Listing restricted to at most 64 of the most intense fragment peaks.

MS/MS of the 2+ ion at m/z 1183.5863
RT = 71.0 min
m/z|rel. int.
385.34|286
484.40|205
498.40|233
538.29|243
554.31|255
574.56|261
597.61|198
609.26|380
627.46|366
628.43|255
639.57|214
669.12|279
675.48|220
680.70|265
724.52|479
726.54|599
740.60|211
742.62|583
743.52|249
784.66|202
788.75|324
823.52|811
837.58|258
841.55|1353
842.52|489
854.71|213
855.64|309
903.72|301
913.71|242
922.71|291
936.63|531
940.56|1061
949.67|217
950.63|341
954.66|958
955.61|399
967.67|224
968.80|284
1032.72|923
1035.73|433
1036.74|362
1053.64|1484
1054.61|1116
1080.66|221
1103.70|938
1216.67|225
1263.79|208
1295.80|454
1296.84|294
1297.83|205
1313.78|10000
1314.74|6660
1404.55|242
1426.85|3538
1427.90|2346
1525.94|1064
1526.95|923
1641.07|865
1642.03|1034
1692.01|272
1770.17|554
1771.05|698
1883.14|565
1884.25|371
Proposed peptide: HPTFNKITNPLAEFAFSLYR
Estimated confidence: tentative
Could also be: HPTFNKITPNLAEFAFSLYR (speculative)
These differ by one swap of neighbours.
Precursor neutral mass: 2365.158 Da
Peak labels (top candidate):
y4: 538.29
b5: 597.61
y10^2+: 609.26
b15^2+: 841.55
y7: 903.72
b8-NH3: 922.71
y8: 1032.72
b9-H2O: 1035.73
b9: 1053.64
b9 iso1: 1054.61
y9: 1103.70
y10: 1216.67
b11: 1263.79
y11-H2O: 1295.80
y11: 1313.78
y11 iso1: 1314.74
y14: 1642.03
y15: 1770.17
y15 iso1: 1771.05

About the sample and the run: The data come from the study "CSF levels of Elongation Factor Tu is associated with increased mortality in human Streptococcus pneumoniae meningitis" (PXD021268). The sample originates from Homo sapiens. Sample conditions: material: cerebrospinal fluid; clinical group: pneumococcal meningitis; time: hospital admission, before antibiotics. The digestion used trypsin. Instrument: LTQ Orbitrap (fragmentation by CID). Low-resolution MS/MS; allow 0.5 m/z on fragment masses.